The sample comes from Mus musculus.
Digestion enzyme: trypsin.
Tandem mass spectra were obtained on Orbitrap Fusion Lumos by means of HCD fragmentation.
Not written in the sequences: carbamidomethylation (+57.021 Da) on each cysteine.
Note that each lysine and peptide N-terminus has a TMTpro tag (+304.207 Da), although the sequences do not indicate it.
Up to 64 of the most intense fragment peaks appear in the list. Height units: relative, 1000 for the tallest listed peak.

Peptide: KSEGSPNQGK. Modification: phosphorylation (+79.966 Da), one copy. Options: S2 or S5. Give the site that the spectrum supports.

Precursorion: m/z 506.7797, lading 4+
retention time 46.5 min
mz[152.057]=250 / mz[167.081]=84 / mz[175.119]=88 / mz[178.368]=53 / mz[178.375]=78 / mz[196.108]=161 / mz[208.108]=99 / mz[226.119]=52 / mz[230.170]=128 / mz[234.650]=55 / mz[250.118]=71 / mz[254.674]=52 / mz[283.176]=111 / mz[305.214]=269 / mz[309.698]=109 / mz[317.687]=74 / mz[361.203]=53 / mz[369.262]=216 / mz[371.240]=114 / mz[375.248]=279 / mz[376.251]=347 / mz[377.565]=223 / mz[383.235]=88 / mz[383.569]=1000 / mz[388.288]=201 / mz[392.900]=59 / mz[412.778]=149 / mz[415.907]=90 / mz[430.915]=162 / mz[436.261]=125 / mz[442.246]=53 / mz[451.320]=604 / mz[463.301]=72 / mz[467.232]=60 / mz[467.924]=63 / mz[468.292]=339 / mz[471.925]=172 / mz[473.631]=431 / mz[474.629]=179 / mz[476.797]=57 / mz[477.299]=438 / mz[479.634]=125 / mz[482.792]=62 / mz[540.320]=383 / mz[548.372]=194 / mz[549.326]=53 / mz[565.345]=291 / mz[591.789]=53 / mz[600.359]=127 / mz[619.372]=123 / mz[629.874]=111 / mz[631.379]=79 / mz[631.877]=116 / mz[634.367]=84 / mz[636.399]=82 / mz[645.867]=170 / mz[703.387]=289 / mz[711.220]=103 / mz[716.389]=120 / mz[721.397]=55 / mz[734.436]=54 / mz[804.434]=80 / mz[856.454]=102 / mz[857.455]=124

The site turns out to be S5: KSEGS[+79.9663]PNQGK. It is S5, and not S2, that fits b2++ at 412.778 and b3++ at 477.299.

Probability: 98%
Peaks accounted for: 254.67 is y2++, 305.21 is tag ion, 369.26 is b1++, 412.78 is b2++, 451.32 is y1+, 468.29 is b3-H2O++, 477.30 is b3++, 540.32 is b5-H3PO4++, 619.37 is y3-NH3+, 636.40 is y3+, 645.87 is b7-H3PO4++